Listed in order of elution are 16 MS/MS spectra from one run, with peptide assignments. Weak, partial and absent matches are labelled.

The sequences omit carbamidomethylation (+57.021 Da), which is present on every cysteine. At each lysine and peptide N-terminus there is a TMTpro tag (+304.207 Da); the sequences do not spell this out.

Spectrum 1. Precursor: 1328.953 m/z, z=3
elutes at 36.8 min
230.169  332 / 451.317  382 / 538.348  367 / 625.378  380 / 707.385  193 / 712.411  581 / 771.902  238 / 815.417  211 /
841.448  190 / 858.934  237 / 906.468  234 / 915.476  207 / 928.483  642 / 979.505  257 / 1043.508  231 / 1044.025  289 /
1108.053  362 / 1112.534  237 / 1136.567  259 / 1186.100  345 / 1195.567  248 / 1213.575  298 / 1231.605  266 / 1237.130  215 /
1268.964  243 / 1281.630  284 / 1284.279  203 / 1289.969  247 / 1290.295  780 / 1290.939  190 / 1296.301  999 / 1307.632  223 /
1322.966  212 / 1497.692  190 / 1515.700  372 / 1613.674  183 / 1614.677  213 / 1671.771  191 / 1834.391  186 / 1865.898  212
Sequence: SKENM[+15.9949]AQESSIQEQGVTSNTS[+79.9663]DSESSSK selected as M+1 (confidence 90%)
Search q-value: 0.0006
Ion assignments:
mz,ion
451.317,y1
538.348,y2
625.378,y3
707.385,b7++
712.411,y4
771.902,b8++
815.417,b9++
841.448,y5
858.934,b10++
906.468,b11-H2O++
915.476,b11++
928.483,y6
979.505,b12++
1043.508,y7
1044.025,b13++
1108.053,b14++
1112.534,y8-H3PO4
1136.567,b15++
1186.100,b16++
1213.575,y9-H3PO4
1515.700,y12-H3PO4
1613.674,y12
1614.677,y12 isotope

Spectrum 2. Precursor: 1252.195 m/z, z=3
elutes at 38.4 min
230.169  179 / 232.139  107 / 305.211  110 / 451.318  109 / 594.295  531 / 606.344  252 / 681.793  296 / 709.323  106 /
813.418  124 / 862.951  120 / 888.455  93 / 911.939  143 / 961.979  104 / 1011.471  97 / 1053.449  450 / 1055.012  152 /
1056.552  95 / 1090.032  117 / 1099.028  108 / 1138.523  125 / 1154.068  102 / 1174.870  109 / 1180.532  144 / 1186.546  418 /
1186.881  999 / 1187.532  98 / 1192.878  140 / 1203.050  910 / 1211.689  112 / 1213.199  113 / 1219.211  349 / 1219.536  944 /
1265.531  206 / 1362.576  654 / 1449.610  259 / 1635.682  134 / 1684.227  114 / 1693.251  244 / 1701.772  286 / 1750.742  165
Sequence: NKGTSDS[+79.9663]SSGNVS[+79.9663]EGESPPDSQEDSFQGR selected as M+1 (confidence 30%); alternatively NKGTSDSS[+79.9663]SGNVS[+79.9663]EGESPPDSQEDSFQGR selected as M+1 (confidence 30%); alternatively NKGTSDSSS[+79.9663]GNVS[+79.9663]EGESPPDSQEDSFQGR selected as M+1 (confidence 25%); alternatively anything else (confidence 15%)
The site of the modification is ambiguous.
Ion assignments under the best match:
mz,ion
232.139,y2
305.211,intact tag
594.295,y5
606.344,b6++
681.793,y12++
709.323,y6
813.418,b11-H3PO4++
862.951,b12-H3PO4++
911.939,b12++
1053.449,y9
1211.689,b6
1219.211,precursor-H3PO4+++
1219.536,precursor-H3PO4+++ isotope
1265.531,y11
1362.576,y12
1449.610,y13
1635.682,y15

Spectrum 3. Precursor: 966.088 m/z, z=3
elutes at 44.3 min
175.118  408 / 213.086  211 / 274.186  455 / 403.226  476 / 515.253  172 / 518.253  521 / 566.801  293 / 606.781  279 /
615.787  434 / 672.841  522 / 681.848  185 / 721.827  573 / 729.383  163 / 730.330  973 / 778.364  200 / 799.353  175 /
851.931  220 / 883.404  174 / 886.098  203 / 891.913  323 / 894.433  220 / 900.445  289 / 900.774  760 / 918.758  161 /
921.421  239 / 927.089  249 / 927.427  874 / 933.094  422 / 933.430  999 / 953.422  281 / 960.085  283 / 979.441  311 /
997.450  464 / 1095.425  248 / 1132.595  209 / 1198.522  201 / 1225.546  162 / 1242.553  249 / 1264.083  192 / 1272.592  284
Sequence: S[+79.9663]RSLSNSNPDISGTPTS[+79.9663]PDDEVR selected as M+1 (confidence 40%); alternatively SRSLS[+79.9663]NSNPDISGTPTS[+79.9663]PDDEVR selected as M+1 (confidence 30%); alternatively SRS[+79.9663]LSNSNPDISGTPTS[+79.9663]PDDEVR selected as M+1 (confidence 25%)
The site of the modification is ambiguous.
Ion assignments under the best match:
mz,ion
175.118,y1
213.086,internal PD
274.186,y2
403.226,y3
515.253,b6++
518.253,y4
566.801,b8-H3PO4++
606.781,b8-H2O++
615.787,b8++
672.841,b10-H3PO4++
721.827,b10++
729.383,b11-H3PO4++
730.330,y6
778.364,b11++
799.353,y7-H3PO4
851.931,b14-H3PO4++
891.913,b14-H2O++
933.094,precursor-H3PO4+++
933.430,precursor-H3PO4+++ isotope
960.085,precursor-NH3+++
997.450,y9-H3PO4
1095.425,y9
1132.595,b8-H3PO4
1242.553,y12-H3PO4

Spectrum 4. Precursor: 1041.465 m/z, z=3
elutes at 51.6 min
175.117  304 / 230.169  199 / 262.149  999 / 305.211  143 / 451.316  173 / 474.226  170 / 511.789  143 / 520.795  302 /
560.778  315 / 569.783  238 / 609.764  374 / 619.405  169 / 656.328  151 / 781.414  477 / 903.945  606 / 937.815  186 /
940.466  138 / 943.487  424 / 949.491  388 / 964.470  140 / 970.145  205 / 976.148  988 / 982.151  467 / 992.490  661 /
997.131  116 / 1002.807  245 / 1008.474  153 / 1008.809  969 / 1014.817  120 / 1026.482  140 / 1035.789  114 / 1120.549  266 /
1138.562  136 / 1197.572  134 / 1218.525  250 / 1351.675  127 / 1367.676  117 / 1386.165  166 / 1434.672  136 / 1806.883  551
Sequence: S[+79.9663]RSRS[+79.9663]PT[+79.9663]PPSSAGLGSNSAPPIPDSR (confidence 50%); alternatively SRS[+79.9663]RS[+79.9663]PT[+79.9663]PPSSAGLGSNSAPPIPDSR (confidence 30%); alternatively S[+79.9663]RS[+79.9663]RSPT[+79.9663]PPSSAGLGSNSAPPIPDSR (confidence 10%); alternatively anything else (confidence 10%)
The site of the modification is ambiguous.
Ion assignments under the best match:
mz,ion
175.117,y1
262.149,y2
305.211,intact tag
474.226,y4
609.764,b7-H3PO4++
781.414,y7
903.945,y19++
940.466,b5-H3PO4
1008.809,precursor-H3PO4+++
1035.789,precursor-NH3+++
1197.572,y12
1218.525,b7-H3PO4
1367.676,y14
1806.883,y19

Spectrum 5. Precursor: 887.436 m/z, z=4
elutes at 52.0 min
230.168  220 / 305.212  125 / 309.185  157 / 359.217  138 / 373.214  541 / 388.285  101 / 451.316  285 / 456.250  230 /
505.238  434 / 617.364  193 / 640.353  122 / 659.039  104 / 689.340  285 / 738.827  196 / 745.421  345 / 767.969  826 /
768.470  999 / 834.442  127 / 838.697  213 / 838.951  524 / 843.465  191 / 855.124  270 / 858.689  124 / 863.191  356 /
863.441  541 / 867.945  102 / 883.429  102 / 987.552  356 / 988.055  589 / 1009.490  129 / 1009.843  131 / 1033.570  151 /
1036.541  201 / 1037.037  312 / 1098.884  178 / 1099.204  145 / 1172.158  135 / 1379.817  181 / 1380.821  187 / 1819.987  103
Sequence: RSS[+79.9663]QPS[+79.9663]PTAVPASDS[+79.9663]PPTKQEVK (confidence 30%); alternatively RS[+79.9663]SQPS[+79.9663]PTAVPASDS[+79.9663]PPTKQEVK (confidence 15%); alternatively RSS[+79.9663]QPS[+79.9663]PTAVPAS[+79.9663]DSPPTKQEVK (confidence 5%); alternatively anything else (confidence 50%)
The site of the modification is ambiguous.
Ion assignments under the best match:
mz,ion
305.212,intact tag
309.185,b3-H3PO4++
373.214,b4-H3PO4++
451.316,y1
505.238,b6-H3PO4++
617.364,b3-H3PO4
689.340,b10-H3PO4++
745.421,b4-H3PO4
767.969,y8++
768.470,y8++ isotope
987.552,y13-H3PO4++
988.055,y13-H3PO4++ isotope
1009.490,b6-H3PO4
1036.541,y13++
1037.037,y13++ isotope

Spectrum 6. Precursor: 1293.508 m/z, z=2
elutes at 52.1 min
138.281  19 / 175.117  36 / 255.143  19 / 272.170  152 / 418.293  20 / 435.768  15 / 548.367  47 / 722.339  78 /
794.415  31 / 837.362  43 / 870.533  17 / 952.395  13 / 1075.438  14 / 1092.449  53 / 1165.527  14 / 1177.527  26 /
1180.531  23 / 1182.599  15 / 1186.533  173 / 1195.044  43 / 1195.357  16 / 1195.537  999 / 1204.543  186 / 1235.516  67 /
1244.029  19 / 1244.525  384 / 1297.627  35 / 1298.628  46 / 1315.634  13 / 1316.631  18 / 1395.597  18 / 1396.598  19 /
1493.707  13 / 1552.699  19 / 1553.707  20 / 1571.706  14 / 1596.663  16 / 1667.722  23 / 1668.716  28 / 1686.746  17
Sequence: LSSSDRYS[+79.9663]DAS[+79.9663]DDSFSEPR selected as M+1 (confidence 70%); alternatively LS[+79.9663]SSDRYSDAS[+79.9663]DDSFSEPR selected as M+1 (confidence 10%); alternatively LSSS[+79.9663]DRYSDAS[+79.9663]DDSFSEPR selected as M+1 (confidence 5%); alternatively LSS[+79.9663]SDRYSDAS[+79.9663]DDSFSEPR selected as M+1 (confidence 5%)
The site of the modification is ambiguous.
Ion assignments under the best match:
mz,ion
175.117,y1
255.143,y2-NH3
272.170,y2
418.293,b1
722.339,y6
794.415,b5
837.362,y7
952.395,y8
1092.449,y10-H3PO4
1182.599,b8-H3PO4
1244.029,precursor-H3PO4++
1244.525,precursor-H3PO4++ isotope
1297.627,b9-H3PO4
1298.628,b9-H3PO4 isotope
1395.597,b9
1396.598,b9 isotope

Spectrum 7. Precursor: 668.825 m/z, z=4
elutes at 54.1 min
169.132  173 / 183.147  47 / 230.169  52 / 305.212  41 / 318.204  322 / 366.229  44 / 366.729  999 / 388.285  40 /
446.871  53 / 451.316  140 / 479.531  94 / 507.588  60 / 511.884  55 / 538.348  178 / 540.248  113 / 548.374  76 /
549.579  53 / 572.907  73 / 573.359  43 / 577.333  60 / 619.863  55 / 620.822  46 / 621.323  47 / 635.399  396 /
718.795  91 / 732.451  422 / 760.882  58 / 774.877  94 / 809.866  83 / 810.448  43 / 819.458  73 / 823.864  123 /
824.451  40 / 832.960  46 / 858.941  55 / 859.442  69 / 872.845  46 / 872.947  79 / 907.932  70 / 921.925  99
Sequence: S[+79.9663]RSQSRS[+79.9663]NS[+79.9663]PLPVPPSK (confidence 15%); alternatively S[+79.9663]RSQS[+79.9663]RSNS[+79.9663]PLPVPPSK (confidence 15%); alternatively SRSQS[+79.9663]RS[+79.9663]NS[+79.9663]PLPVPPSK (confidence 15%); alternatively S[+79.9663]RS[+79.9663]QSRSNS[+79.9663]PLPVPPSK (confidence 10%); alternatively anything else (confidence 45%)
The site of the modification is ambiguous.
Ion assignments under the best match:
mz,ion
305.212,intact tag
318.204,y3++
366.729,y4++
451.316,y1
538.348,y2
635.399,y3
718.795,b9-H3PO4++
732.451,y4
823.864,b11-H3PO4++
872.845,b11++
921.925,b13-H3PO4++

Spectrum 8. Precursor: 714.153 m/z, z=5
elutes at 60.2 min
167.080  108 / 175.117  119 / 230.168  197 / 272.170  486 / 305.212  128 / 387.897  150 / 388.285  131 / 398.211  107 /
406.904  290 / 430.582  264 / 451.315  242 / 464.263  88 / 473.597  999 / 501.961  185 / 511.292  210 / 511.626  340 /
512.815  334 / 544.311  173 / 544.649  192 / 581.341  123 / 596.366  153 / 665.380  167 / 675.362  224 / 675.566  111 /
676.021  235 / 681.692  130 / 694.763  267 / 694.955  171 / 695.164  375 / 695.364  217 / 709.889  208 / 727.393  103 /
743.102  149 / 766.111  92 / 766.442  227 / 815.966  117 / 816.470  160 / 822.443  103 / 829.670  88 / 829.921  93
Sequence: AKTDHGAEIVYKS[+79.9663]PVVS[+79.9663]GDTS[+79.9663]PR (confidence 20%); alternatively AKTDHGAEIVYKS[+79.9663]PVVSGDT[+79.9663]S[+79.9663]PR (confidence 10%); alternatively AKTDHGAEIVYKSPVVS[+79.9663]GDT[+79.9663]S[+79.9663]PR (confidence 5%); alternatively anything else (confidence 65%)
The site of the modification is ambiguous.
Ion assignments under the best match:
mz,ion
175.117,y1
272.170,y2
305.212,intact tag
387.897,b5+++
406.904,b6+++
430.582,b7+++
473.597,b8+++
511.292,b9+++
511.626,b9+++ isotope
512.815,b4++
544.311,b10+++
544.649,b10+++ isotope
581.341,b5++
596.366,internal YK
709.889,b8++
766.442,b9++
815.966,b10++
816.470,b10++ isotope

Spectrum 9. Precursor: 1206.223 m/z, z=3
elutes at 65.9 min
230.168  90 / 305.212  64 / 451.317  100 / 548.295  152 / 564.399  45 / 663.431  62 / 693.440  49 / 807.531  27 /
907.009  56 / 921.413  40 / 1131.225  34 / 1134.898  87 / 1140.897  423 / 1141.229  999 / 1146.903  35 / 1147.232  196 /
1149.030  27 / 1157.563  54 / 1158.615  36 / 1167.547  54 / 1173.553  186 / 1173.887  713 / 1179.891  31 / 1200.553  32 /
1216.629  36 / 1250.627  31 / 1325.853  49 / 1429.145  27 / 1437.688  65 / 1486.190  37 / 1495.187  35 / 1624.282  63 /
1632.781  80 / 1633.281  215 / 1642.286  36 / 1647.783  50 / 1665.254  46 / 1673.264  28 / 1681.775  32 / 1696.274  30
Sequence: QN[+0.9840]GSNDSDRY[+79.9663]S[+79.9663]DNEEDSKIELK (confidence 85%); alternatively anything else (confidence 15%)
Ion assignments:
mz,ion
305.212,intact tag
451.317,y1
548.295,b2
564.399,y2
663.431,y6++
693.440,y3
907.009,y10++
921.413,b6
1173.553,precursor-H3PO4+++
1173.887,precursor-H3PO4+++ isotope
1325.853,y6
1486.190,y20-H3PO4++

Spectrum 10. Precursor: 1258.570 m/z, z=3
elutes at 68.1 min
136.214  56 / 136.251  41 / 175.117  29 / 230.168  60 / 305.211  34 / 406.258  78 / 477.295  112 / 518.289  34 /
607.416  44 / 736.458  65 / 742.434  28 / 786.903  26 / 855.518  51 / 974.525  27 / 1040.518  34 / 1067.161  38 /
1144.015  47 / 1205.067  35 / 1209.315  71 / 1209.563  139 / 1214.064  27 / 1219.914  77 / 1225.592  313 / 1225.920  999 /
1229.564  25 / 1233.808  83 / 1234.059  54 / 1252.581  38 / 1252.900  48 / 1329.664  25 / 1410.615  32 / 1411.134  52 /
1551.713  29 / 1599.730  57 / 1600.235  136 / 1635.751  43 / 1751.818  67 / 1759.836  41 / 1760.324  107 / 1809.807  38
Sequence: TAPPALPTGYDS[+79.9663]EEEEESRPMSYDEKR selected as M+1 (confidence 70%); alternatively TAPPALPTGYDSEEEEES[+79.9663]RPMSYDEKR selected as M+1 (confidence 15%); alternatively anything else (confidence 15%)
The site of the modification is ambiguous.
Ion assignments under the best match:
mz,ion
175.117,y1
305.211,intact tag
406.258,b1
477.295,b2
607.416,y2
736.458,y3
742.434,b5
786.903,y10++
855.518,b6
1144.015,y16-H3PO4++
1225.592,precursor-H3PO4+++
1225.920,precursor-H3PO4+++ isotope
1252.581,precursor-NH3+++
1329.664,y8
1410.615,y21-H3PO4++
1599.730,y25-H3PO4++
1600.235,y25-H3PO4++ isotope

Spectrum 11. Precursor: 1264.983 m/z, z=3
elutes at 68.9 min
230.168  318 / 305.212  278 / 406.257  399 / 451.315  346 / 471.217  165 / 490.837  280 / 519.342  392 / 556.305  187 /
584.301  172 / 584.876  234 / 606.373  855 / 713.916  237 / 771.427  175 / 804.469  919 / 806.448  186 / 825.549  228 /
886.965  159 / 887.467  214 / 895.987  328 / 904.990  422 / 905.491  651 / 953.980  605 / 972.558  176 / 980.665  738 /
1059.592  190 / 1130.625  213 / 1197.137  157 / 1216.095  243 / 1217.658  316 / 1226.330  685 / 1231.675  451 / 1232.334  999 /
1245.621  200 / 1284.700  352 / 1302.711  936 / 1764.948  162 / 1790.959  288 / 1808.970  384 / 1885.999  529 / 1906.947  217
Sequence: TLSPTPASATAPTSQGIPTS[+79.9663]DEESTPKK selected as M+1 (confidence 65%); alternatively TLSPTPASATAPTSQGIPT[+79.9663]SDEESTPKK selected as M+1 (confidence 20%); alternatively TLSPTPASATAPTSQGIPTSDEEST[+79.9663]PKK selected as M+1 (confidence 10%)
The site of the modification is ambiguous.
Ion assignments under the best match:
mz,ion
305.212,intact tag
406.257,b1
451.315,y1
471.217,internal PTSQG
490.837,y3++
519.342,b2
584.301,internal PTSQGI
584.876,y5++
606.373,b3
713.916,y7++
771.427,y8++
804.469,b5
904.990,y11-H3PO4++
905.491,y11-H3PO4++ isotope
953.980,y11++
972.558,b7
980.665,y3
1059.592,b8
1130.625,b9
1231.675,b10
1245.621,y17++
1284.700,b11-H2O
1302.711,b11
1808.970,y11-H3PO4
1885.999,b17
1906.947,y11

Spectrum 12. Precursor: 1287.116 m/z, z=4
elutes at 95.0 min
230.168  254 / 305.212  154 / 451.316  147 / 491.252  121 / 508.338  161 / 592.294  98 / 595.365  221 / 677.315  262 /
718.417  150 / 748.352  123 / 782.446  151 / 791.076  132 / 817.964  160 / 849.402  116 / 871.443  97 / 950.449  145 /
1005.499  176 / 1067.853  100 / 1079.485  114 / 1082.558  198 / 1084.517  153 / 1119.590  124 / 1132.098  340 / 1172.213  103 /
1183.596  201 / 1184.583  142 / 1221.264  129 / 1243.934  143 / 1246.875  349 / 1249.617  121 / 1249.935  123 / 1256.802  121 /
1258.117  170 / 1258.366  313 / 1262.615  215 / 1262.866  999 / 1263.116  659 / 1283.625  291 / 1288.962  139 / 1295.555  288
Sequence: ELKEQAQQAGLDDEVPHGQESDLFSETSSVVS[+79.9663]GSEM[+15.9949]SGK selected as M+1 (confidence 55%); alternatively ELKEQAQQAGLDDEVPHGQESDLFSETSSVVSGS[+79.9663]EM[+15.9949]SGK selected as M+1 (confidence 30%); alternatively anything else (confidence 15%)
The site of the modification is ambiguous.
Ion assignments under the best match:
mz,ion
305.212,intact tag
451.316,y1
508.338,y2
592.294,y9-H3PO4++
595.365,y3
718.417,b7++
782.446,b8++
817.964,b9++
871.443,y5
1082.558,b14++
1084.517,y8-H3PO4
1132.098,b15++

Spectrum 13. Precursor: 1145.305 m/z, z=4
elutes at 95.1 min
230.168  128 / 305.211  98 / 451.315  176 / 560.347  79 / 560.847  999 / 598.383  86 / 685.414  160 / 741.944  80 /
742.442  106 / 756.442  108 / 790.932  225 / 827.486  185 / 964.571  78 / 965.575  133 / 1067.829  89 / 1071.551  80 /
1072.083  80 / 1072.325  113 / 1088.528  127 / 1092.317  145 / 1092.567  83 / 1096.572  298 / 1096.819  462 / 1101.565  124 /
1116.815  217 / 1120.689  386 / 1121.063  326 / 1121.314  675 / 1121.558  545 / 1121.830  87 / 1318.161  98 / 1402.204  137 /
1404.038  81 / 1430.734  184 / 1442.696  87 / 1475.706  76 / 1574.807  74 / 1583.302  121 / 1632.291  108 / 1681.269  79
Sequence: AKTQT[+79.9663]PPVS[+79.9663]PAPQPTEERLPSS[+79.9663]PVYEDAASFK (confidence 55%); alternatively AKT[+79.9663]QTPPVS[+79.9663]PAPQPTEERLPSS[+79.9663]PVYEDAASFK (confidence 15%); alternatively AKTQT[+79.9663]PPVS[+79.9663]PAPQPTEERLPS[+79.9663]SPVYEDAASFK (confidence 10%); alternatively anything else (confidence 20%)
The site of the modification is ambiguous.
Ion assignments under the best match:
mz,ion
305.211,intact tag
451.315,y1
560.847,b5-H3PO4++
598.383,y2
685.414,y3
756.442,y4
790.932,b9-H3PO4++
827.486,y5
1071.551,y7
1120.689,b5-H3PO4
1430.734,y10

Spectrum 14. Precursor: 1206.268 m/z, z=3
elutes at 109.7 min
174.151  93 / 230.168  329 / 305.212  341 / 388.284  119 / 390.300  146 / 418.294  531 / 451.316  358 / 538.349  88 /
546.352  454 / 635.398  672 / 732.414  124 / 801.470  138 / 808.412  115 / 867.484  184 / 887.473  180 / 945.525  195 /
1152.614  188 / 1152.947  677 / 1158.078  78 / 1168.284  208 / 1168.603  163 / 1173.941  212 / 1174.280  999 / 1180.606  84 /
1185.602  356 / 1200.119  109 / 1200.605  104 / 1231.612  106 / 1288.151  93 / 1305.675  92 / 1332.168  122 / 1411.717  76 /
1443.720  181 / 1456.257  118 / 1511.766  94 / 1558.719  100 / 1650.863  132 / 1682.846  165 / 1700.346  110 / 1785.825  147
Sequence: IQPEDM[+15.9949]FVCDINEKDISGPS[+79.9663]PSK selected as M+2 (confidence 85%); alternatively anything else (confidence 15%)
Ion assignments:
mz,ion
305.212,intact tag
390.300,a1
418.294,b1
451.316,y1
538.349,y2
546.352,b2
635.398,y3
801.470,y5-H3PO4
887.473,b5
945.525,y7-H3PO4
1168.603,y16-H3PO4++

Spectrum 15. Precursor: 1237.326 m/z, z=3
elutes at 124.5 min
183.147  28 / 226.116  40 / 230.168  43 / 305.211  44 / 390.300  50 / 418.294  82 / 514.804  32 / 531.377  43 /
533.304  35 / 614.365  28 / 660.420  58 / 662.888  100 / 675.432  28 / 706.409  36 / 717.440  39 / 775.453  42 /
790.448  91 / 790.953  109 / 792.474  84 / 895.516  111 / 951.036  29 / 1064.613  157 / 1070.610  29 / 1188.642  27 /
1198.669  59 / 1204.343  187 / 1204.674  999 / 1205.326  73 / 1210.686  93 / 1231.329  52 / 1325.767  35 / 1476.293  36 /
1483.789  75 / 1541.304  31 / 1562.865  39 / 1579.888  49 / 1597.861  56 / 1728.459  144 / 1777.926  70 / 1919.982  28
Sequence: ILEGPQQSLSGS[+79.9663]PLQPIPASPPPQIPPGLRPR selected as M+1 (confidence 75%); alternatively ILEGPQQS[+79.9663]LSGSPLQPIPASPPPQIPPGLRPR selected as M+1 (confidence 10%); alternatively ILEGPQQSLS[+79.9663]GSPLQPIPASPPPQIPPGLRPR selected as M+1 (confidence 5%)
The site of the modification is ambiguous.
Ion assignments under the best match:
mz,ion
226.116,internal PQ
305.211,intact tag
390.300,a1
418.294,b1
531.377,b2
533.304,internal PPPQI
614.365,y11++
660.420,b3
662.888,y12++
706.409,y13++
717.440,b4
775.453,y7-NH3
790.448,y15++
790.953,y15++ isotope
792.474,y7
895.516,y17++
951.036,y18-NH3++
1064.613,y20++
1070.610,b7
1204.343,precursor-H3PO4+++
1204.674,precursor-H3PO4+++ isotope
1210.686,y11-NH3
1231.329,precursor-NH3+++
1476.293,y29-H3PO4++
1483.789,b12-H3PO4
1562.865,y15-NH3
1579.888,y15
1919.982,b15

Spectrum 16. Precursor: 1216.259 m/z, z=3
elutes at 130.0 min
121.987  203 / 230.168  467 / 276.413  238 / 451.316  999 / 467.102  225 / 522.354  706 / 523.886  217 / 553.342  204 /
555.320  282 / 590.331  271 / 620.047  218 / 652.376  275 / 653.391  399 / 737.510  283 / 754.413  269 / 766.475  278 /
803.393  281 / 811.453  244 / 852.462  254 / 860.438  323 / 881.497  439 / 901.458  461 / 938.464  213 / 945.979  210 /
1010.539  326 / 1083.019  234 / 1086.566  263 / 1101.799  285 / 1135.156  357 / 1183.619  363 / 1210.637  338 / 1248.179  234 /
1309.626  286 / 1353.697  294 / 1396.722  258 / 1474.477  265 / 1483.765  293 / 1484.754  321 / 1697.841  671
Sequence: KQEDS[+79.9663]VTELTVEDSGESLEDLMAK selected as M+1 (confidence 60%); alternatively KQEDSVT[+79.9663]ELTVEDSGESLEDLMAK selected as M+1 (confidence 25%); alternatively anything else (confidence 15%)
The site of the modification is ambiguous.
Ion assignments under the best match:
mz,ion
451.316,y1
522.354,y2
555.320,b4++
653.391,y3
737.510,b1
754.413,b8-H3PO4++
766.475,y4
803.393,b8++
881.497,y5
901.458,b10-H2O++
1010.539,y6
1309.626,b18-H2O++
1396.722,y10
1483.765,y11

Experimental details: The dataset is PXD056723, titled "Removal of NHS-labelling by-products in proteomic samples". Organisms in this study: Homo sapiens and Bos taurus. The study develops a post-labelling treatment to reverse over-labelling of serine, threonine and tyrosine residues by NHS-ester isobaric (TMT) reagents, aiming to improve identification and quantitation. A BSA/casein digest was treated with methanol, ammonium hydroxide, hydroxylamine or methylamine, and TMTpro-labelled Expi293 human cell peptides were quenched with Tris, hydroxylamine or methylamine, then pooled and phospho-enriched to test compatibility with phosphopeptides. Sample details: strain: Expi293; material: cell line tryptic peptides; treatment: pooled quench conditions; extract: phosphopeptide enriched (Zr IMAC); pooled channels: Tris, hydroxylamine, methylamine quench. Enzyme: trypsin. The instrument in this experiment was Orbitrap Ascend; ions were fragmented by HCD.